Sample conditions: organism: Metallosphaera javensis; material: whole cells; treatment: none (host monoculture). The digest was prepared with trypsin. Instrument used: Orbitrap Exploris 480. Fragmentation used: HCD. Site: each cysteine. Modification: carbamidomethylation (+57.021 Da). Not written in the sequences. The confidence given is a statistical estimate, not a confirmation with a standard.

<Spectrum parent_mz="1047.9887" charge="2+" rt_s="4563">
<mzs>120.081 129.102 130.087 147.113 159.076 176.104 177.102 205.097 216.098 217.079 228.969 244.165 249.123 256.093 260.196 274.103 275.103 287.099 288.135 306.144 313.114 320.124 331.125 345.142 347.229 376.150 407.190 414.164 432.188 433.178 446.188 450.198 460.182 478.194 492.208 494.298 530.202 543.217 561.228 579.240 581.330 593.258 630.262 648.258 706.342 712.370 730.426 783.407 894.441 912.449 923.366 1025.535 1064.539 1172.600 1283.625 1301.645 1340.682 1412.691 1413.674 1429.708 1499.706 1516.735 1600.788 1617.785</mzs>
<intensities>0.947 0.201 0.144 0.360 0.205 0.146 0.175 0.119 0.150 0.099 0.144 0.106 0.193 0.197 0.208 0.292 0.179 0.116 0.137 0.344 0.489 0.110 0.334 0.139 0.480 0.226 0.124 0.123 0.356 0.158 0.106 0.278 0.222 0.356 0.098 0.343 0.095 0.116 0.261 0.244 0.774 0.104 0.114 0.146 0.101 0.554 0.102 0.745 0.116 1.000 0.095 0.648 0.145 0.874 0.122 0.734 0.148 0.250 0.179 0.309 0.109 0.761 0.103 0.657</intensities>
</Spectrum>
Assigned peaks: nothing assigned
Interpretation: no confident match